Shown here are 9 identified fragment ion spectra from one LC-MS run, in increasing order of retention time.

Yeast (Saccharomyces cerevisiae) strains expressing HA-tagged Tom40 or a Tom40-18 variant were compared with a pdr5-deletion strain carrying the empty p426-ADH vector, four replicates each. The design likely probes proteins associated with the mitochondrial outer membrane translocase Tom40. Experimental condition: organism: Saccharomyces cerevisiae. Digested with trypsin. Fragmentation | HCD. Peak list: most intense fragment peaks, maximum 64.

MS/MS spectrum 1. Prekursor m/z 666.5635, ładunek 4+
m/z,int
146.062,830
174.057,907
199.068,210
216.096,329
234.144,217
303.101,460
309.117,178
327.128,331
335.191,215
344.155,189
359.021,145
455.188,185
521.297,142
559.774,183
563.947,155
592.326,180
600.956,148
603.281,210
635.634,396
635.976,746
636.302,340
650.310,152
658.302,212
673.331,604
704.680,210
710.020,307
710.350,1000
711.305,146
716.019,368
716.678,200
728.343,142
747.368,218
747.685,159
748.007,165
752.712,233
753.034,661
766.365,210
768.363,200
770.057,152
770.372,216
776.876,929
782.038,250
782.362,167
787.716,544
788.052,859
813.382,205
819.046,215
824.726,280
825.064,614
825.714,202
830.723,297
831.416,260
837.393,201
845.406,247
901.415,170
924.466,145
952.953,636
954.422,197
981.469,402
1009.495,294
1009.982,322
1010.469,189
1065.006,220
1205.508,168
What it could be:
#1 [+42.0106]-MESQQLSQHPHISHGSAC[+71.0371]ASVTSK (90%)
Neutral mass: 2662.225 Da
Labelled peaks:
146.062,a1
174.057,b1
216.096,SQ internal
234.144,y2
303.101,b2
335.191,y3
344.155,SQQ internal
521.297,y5
559.774,y11^2
563.947,y16^3
592.326,y6
603.281,y12^2
635.634,y18^3
673.331,y19^3
716.019,y20^3
728.343,y14^2
766.365,y7
768.363,y15-NH3^2
776.876,y15^2
787.716,y22^3
788.052,y22^3 13C
830.723,y23^3
845.406,y16^2
952.953,y18^2
981.469,y10
1009.495,y19^2
1065.006,y20-NH3^2

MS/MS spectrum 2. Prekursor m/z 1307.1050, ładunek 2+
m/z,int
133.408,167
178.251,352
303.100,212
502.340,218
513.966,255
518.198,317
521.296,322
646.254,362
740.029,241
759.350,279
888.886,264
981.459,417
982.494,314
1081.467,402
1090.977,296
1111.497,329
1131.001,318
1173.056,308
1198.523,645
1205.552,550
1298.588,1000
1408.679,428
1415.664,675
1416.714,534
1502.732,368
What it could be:
#1 [+42.0106]-MESQQLSQHSPISHGSAC[+71.0371]ASVTSK (90%)
Neutral mass: 2612.195 Da
Labelled peaks:
303.100,b2
518.198,b4
521.296,y5
646.254,b5
888.886,b16^2
981.459,y10
1081.467,b20-H2O^2
1111.497,b9
1131.001,b21-H2O^2
1198.523,b10
1205.552,y12
1298.588,precursor-NH3^2
1408.679,b12
1502.732,y15

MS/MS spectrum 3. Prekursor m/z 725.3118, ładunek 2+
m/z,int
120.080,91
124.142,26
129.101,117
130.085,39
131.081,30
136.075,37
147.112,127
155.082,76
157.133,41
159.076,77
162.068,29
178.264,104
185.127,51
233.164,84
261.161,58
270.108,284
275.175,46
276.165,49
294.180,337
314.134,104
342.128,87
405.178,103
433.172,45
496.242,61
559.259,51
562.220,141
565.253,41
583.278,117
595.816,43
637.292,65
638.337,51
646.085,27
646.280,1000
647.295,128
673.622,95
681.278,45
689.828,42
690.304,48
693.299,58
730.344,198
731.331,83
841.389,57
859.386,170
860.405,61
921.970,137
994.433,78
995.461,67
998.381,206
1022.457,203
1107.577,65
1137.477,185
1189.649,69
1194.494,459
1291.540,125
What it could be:
#1 ASPGDYEFSSDFK (99%)
Precursor error: -0.4 ppm
Bonds covered: 10 of 12
Neutral mass: 1448.609 Da
Labelled peaks:
120.080,F immonium
129.101,y1-H2O
130.085,y1-NH3
131.081,a2
136.075,Y immonium
147.112,y1
155.082,PG internal
159.076,b2
270.108,PGD internal
294.180,y2
433.172,PGDY internal
496.242,y4
562.220,PGDYE internal
565.253,y5-H2O
583.278,y5
646.280,y11^2
681.278,y12-NH3^2
730.344,y6
841.389,y7-H2O
859.386,y7
1022.457,y8
1137.477,y9
1194.494,y10
1291.540,y11

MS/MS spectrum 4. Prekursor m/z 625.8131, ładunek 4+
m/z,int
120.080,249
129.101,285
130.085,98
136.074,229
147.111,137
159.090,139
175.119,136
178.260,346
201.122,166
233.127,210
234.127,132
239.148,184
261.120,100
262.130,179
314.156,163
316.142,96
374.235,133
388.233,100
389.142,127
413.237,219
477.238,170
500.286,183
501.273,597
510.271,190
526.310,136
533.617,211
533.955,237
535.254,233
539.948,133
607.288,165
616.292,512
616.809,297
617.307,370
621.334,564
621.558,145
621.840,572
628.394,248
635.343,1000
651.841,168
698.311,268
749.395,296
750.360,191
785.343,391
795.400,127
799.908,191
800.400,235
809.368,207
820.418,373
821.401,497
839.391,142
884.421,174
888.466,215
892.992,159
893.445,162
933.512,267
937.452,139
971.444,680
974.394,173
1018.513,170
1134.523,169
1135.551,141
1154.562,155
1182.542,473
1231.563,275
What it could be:
#1 VRPFKFEDIHPYSVSYSWDK (99%)
Precursor error: +0.4 ppm
Bonds covered: 11 of 19
Neutral mass: 2499.223 Da
Labelled peaks:
120.080,b2-NH3^2
129.101,y1-H2O
130.085,y1-NH3
136.074,Y immonium
147.111,y1
159.090,W immonium
239.148,b2-NH3
388.233,b6^2
501.273,b8-H2O^2
510.271,b8^2
535.254,y4
607.288,y10-H2O^2
616.292,y10^2
621.558,precursor-NH3^4
628.394,b5
635.343,b10^2
698.311,y5
785.343,y6
799.908,b13-H2O^2
800.400,b13-NH3^2
884.421,y7
893.445,b15-NH3^2
971.444,y8
1018.513,b17-NH3^2
1134.523,y9
1231.563,y10

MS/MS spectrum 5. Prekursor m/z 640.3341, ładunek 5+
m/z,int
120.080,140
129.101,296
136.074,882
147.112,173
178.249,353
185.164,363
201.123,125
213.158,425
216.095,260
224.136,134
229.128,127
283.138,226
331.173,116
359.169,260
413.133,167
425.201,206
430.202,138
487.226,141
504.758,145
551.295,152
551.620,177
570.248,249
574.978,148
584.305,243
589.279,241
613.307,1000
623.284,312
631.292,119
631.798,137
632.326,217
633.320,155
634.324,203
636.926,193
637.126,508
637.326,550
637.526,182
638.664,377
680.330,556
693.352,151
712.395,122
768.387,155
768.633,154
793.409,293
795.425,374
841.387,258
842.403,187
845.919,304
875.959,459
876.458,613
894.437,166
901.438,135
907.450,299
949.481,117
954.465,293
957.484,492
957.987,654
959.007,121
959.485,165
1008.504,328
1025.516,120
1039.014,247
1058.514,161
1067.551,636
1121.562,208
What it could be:
#1 KNFKPQGSIEHLQSGVYYLTNIDDKFR (90%)
Precursor error: +1.1 ppm
Bonds covered: 10 of 26
Neutral mass: 3196.634 Da
Labelled peaks:
120.080,F immonium
136.074,Y immonium
283.138,PQG internal
504.758,y8^2
551.295,b15^3
584.305,b16^3
634.324,y10-NH3^2
636.926,precursor-NH3^5
637.126,precursor-NH3^5 13C
637.326,precursor-NH3^5 13C2
637.526,precursor-NH3^5 13C3
638.664,b17^3
680.330,y5
793.409,y6
845.919,y14^2
875.959,b16^2
876.458,b16^2 13C
901.438,y15-NH3^2
907.450,y7
957.484,b17^2
957.987,y16-NH3^2
959.485,b25^3
1008.504,y8
1039.014,b18^2

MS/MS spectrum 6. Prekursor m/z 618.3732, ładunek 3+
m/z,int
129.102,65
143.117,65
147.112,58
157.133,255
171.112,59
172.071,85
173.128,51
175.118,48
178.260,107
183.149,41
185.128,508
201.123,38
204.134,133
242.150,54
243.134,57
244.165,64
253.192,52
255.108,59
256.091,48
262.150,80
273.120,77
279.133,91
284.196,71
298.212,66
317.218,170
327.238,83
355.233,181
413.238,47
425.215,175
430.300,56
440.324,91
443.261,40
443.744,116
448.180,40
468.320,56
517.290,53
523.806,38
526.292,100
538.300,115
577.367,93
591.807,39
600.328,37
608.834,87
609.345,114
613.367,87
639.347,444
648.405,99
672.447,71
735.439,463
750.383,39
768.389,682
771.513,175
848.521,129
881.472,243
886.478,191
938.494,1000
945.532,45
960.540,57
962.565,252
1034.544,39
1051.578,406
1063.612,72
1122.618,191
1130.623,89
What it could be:
#1 KALVLFVPVPALSAYHK (90%)
Precursor error: +0.2 ppm
Bonds covered: 4 of 16
Neutral mass: 1852.098 Da
Labelled peaks:
129.102,y1-H2O
147.112,y1
443.744,y8^2
672.447,b6
771.513,b7
886.478,y8

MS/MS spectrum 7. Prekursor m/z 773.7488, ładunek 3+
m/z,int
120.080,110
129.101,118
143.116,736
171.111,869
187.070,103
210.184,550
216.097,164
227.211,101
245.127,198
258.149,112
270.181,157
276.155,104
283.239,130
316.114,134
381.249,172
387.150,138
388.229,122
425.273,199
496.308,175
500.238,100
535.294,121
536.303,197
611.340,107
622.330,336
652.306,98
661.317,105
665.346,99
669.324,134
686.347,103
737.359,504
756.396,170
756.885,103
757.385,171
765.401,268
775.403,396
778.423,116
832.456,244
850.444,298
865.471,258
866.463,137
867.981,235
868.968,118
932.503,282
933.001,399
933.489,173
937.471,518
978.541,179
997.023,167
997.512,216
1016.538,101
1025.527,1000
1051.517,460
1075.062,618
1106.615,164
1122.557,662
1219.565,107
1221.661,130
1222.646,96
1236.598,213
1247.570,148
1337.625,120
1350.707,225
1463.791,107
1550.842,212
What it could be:
#1 AVVGEEALSIEDKLSLEFLEK (99%)
Precursor error: -0.5 ppm
Bonds covered: 16 of 20
Neutral mass: 2318.225 Da
Labelled peaks:
120.080,F immonium
129.101,y1-H2O
143.116,a2
171.111,b2
187.070,GE internal
258.149,y2-H2O
270.181,b3
276.155,y2
316.114,GEE internal
387.150,GEEA internal
536.303,y4
611.340,y10^2
665.346,y5
778.423,y6
832.456,y14^2
865.471,y7
867.981,y15^2
932.503,y16^2
933.001,y16^2 13C
978.541,y8
997.023,y17^2
1016.538,y18-H2O^2
1025.527,y18^2
1075.062,y19^2
1221.661,y10
1350.707,y11
1463.791,y12
1550.842,y13

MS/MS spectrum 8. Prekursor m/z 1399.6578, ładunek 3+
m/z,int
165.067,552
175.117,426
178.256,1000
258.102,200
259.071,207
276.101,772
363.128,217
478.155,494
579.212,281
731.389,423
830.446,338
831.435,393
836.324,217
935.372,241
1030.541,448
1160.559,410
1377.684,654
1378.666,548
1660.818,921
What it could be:
#1 M[+15.9949]QSDTQEVNDITTLATLHYNGSTPADAFEAEVTNILDR (90%)
Precursor error: +0.6 ppm
Bonds covered: 12 of 37
Neutral mass: 4195.952 Da
Labelled peaks:
175.117,y1
259.071,b2-NH3
276.101,b2
363.128,b3
478.155,b4
579.212,b5
731.389,y6
836.324,b7
935.372,b8
1030.541,y9
1160.559,y21^2
1377.684,y12
1660.818,y15

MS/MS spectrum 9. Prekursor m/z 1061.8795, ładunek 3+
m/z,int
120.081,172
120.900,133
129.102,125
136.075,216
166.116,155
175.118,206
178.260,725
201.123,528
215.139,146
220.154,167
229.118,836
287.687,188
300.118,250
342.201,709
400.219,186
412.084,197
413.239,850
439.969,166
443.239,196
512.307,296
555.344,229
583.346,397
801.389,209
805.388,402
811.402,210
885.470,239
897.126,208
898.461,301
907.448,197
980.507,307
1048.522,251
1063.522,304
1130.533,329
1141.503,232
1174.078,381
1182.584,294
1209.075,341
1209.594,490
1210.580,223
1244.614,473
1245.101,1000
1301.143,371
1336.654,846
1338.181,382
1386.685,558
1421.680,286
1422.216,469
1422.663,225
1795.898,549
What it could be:
#1 DLLAVAIAASYHYPEIEDLVDRIENPEK (90%)
Precursor error: +1.0 ppm
Bonds covered: 10 of 27
Neutral mass: 3182.617 Da
Labelled peaks:
129.102,y1-H2O
136.075,Y immonium
201.123,a2
229.118,b2
342.201,b3
413.239,b4
443.239,y7^2
512.307,b5
583.346,b6
885.470,y7
898.461,y15^2
1048.522,y17^2
1209.075,y20^2
1244.614,y21^2
1301.143,y22^2
1336.654,y23^2
1795.898,y15